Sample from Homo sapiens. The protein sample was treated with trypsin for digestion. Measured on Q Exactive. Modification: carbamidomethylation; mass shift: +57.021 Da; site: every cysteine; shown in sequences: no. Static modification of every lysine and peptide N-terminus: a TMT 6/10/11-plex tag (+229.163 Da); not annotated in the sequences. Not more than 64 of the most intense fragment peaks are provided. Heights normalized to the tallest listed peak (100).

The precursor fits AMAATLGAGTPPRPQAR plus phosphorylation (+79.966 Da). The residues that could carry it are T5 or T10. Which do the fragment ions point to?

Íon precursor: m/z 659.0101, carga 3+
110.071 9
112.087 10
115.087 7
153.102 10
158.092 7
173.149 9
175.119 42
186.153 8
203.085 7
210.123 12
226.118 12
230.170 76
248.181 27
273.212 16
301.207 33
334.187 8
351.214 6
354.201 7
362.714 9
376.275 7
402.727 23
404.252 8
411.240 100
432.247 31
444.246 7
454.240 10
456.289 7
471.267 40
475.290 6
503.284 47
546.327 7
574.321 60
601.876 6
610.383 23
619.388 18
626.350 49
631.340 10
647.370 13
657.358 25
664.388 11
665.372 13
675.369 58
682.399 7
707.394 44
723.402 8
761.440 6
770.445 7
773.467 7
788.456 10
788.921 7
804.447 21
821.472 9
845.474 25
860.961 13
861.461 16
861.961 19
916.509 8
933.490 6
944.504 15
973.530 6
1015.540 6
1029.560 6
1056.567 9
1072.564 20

The fragment evidence, b5 at 675.369, b6 at 788.456 and b7 at 845.474, agrees with T10 but not with T5. The peptide is AMAATLGAGT(+79.97)PPRPQAR; the site is T10.

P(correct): 0.99
Peak assignments: [(112.087, "imm(R-NH3)"), (158.092, "y1-NH3"), (175.119, "y1"), (203.085, "int. MA"), (226.118, "int. PQ"), (230.170, "cleaved tag"), (273.212, "a1"), (301.207, "b1"), (351.214, "int. PPR"), (354.201, "y6-NH3(2+)"), (362.714, "y6(2+)"), (402.727, "y7-NH3(2+)"), (404.252, "a2"), (411.240, "y7(2+)"), (432.247, "b2"), (454.240, "y4-NH3"), (471.267, "y4"), (475.290, "a3"), (503.284, "b3"), (546.327, "a4"), (574.321, "b4"), (626.350, "precursor-H3PO4(3+)"), (647.370, "a5"), (657.358, "b5-H2O"), (675.369, "b5"), (707.394, "y6-NH3"), (723.402, "y15-H3PO4(2+)"), (770.445, "b6-H2O"), (788.456, "b6"), (788.921, "y16-H3PO4(2+)"), (804.447, "y7-NH3"), (821.472, "y7"), (845.474, "b7"), (916.509, "b8"), (973.530, "b9"), (1056.567, "b10-H3PO4")]